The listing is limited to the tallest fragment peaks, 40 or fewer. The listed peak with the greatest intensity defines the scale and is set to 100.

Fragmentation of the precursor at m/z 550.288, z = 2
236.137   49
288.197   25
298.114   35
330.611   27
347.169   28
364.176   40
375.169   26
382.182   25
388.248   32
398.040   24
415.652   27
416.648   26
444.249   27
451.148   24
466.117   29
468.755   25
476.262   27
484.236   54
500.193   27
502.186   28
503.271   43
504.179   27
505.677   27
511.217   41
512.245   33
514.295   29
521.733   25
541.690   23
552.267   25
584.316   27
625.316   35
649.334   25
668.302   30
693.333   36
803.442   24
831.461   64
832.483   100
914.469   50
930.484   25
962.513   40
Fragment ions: 476.26 y4, 962.51 y8, 364.18 b3-18, 693.33 b6-18, 347.17 b6-18^2
Proposed sequence: HMLELSIEK (prob. 0.90)
Mods: none
Calculated mass: 1098.5743 Da
Share of listed intensity explained: 13%
Backbone bonds with an ion: 2 of 8
Observed mass: 1098.561 Da

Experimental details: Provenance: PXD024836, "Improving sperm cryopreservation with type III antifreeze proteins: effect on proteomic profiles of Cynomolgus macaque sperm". Recorded for this sample: organism: Macaca fascicularis; material: sperm. Digestion of the proteins employed trypsin. The instrument in this experiment was timsTOF Pro.